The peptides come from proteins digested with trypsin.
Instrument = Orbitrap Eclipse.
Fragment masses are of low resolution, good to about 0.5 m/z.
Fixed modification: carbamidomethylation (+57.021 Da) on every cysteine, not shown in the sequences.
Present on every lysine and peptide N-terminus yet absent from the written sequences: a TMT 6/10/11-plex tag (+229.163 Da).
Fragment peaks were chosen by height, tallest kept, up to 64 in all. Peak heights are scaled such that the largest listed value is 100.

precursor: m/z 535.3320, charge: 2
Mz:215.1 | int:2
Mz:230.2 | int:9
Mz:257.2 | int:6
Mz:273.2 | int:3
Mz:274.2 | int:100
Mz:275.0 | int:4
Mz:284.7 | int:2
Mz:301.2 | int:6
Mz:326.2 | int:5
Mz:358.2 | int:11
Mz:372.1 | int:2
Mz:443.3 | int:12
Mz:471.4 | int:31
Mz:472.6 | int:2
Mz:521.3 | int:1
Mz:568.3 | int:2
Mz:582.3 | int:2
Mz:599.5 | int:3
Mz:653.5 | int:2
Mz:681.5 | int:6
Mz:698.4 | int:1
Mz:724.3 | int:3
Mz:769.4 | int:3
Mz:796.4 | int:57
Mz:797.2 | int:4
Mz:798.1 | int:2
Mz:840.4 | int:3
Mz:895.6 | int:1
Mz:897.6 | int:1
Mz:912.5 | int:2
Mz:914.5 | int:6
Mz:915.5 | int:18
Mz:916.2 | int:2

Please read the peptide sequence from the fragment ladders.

At charge 2+, a precursor m/z of 535.3320 gives a neutral mass of 1068.649 Da.

y series, C-terminal end first, starting from the mass of water plus a proton (19.018):
y2 274.2: +255.2 = maybe R + V; order not shown
y 599.5: +325.3 = a gap that this step does not resolve
y 769.4: +169.9 = maybe A + V, or G + L/I; order not shown
From the end of the y ladder to the whole peptide (MH+): 300.3 = A with the terminal +229.16

In the b series, reading runs from the N-terminus and begins at a proton (1.007):
b1 301.2: +300.2 = A with the terminal +229.16
b2 358.2: +57.0 = G
b3 471.4: +113.2 = L/I
b4 568.3: +96.9 = P
b5 681.5: +113.2 = L/I
b6 796.4: +114.9 = D
b7 895.6: +99.2 = V
Remainder from the last b ion to MH+ minus water: 156.0 = R

The peptide AGLPIDVR is the match, with a theoretical mass of 1068.649 Da. Telling L from I takes more than these masses.

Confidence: 99%
Fragment assignments:
274.2	y2
599.5	y5
769.4	y7
301.2	b1
358.2	b2
471.4	b3
568.3	b4
681.5	b5
796.4	b6
895.6	b7
257.2	y2-NH3
582.3	y5-NH3
273.2	a1
443.3	a3
653.5	a5